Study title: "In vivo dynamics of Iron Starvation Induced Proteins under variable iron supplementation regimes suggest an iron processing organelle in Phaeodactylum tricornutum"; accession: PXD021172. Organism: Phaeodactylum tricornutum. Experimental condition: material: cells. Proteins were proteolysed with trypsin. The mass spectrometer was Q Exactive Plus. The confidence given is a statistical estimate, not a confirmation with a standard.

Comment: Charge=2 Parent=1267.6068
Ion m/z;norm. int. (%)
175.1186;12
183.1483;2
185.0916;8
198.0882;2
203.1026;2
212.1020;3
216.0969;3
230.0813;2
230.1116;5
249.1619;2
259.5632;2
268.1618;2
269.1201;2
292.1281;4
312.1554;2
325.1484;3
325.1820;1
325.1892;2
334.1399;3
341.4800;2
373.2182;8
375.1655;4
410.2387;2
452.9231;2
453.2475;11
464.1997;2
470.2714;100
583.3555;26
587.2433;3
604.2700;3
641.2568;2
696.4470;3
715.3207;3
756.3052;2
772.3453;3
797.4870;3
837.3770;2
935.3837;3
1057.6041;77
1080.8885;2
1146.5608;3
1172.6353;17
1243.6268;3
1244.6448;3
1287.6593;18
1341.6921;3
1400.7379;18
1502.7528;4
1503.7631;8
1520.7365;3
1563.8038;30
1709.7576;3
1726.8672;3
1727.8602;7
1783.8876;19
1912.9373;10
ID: TTQSGFEGYYLDDPYTILPPTR (99%)
Formula: C116H168N26O38
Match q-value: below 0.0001
Interpreted peaks:
175.1186	y1 +R
373.2182	y3 +PT
470.2714	y4 +P
583.3555	y5 +L
797.4870	y7 +TI
1057.6041	y9 +PY
1172.6353	y10 +D
1287.6593	y11 +D
1400.7379	y12 +L
1563.8038	y13 +Y
1726.8672	y14 +Y
1783.8876	y15 +G
1912.9373	y16 +E
203.1026	b2 +TT
453.2475	y4-17
185.0916	b2-18
604.2700	b6-18
198.0882	internal QS-18
212.1020	internal TQ-18
216.0969	internal QS
230.1116	internal TQ
292.1281	internal SGF
334.1399	internal GFE